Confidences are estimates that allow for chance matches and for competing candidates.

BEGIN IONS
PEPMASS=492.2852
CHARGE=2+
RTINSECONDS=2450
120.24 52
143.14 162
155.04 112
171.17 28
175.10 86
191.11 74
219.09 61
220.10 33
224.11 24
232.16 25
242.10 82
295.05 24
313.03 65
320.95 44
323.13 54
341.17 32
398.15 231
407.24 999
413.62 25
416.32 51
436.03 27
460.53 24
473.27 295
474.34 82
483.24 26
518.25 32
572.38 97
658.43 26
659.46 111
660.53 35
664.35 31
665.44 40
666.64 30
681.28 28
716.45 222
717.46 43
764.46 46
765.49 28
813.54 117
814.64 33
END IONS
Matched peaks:
175.10	y1
416.32	y4
473.27	y5
572.38	y6
659.46	y7
716.45	y8
813.54	y9
407.24	y9 2+
171.17	b2
341.17	y3-H2O
143.14	a2
398.15	y4-H2O or y9-H2O 2+
474.34	y5 M+1
660.53	y7 M+1
717.46	y8 M+1
814.64	y9 M+1
Leading candidate: GIPGSVGGALR (secure)
Precursor error: -0.1 ppm | Matched intensity: 72% | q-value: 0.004 | Protein's organism: Methylorubrum extorquens | Order not shown by the fragments: G1-I2, G8-L10

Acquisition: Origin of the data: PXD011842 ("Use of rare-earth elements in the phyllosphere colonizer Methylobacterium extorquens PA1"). Sample: Methylorubrum extorquens PA1. Experimental condition: strain: PA1; material: bacterial cells. The peptides result from digestion with trypsin. Fragmentation was carried out by HCD, with Orbitrap Fusion as the instrument. Expect fragment mass errors of up to 0.5 m/z.